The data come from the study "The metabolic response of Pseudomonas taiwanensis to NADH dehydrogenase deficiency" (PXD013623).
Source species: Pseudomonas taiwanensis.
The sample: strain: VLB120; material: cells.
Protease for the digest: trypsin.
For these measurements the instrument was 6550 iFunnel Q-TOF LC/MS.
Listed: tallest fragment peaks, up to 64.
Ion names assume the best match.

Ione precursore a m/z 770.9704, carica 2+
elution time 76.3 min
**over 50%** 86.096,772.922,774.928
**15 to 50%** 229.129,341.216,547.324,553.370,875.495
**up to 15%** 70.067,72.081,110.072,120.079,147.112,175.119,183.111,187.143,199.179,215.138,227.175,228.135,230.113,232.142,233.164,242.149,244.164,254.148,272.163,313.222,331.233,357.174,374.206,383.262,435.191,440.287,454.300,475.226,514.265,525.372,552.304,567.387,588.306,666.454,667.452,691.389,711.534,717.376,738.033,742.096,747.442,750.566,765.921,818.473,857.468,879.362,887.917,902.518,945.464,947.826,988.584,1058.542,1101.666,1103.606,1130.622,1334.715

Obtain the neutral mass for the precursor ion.
M = (m/z − 1.00728) × 2 = 1539.926 Da.

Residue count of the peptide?
Its length is 16 residues.

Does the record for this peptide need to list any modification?
No, there is none to report.

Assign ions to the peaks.
y1 147.112
y5 547.324
y7 747.442
y8 818.473
y9 875.495
y10 988.584
y11 1101.666
b3 228.135
b4 341.216
b5 440.287
b6 553.370
b7 666.454
a4 313.222
a6 525.372
int AGL 242.149
int AVT-H2O 254.148
int AVT 272.163
Imm-P 70.067
Imm-V 72.081
Imm-L/I 86.096
Imm-F 120.079

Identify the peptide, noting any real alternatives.
VAGLVLLGAVTPVFGK (prob. 0.99)

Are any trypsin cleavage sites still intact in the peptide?
Missed sites: 0.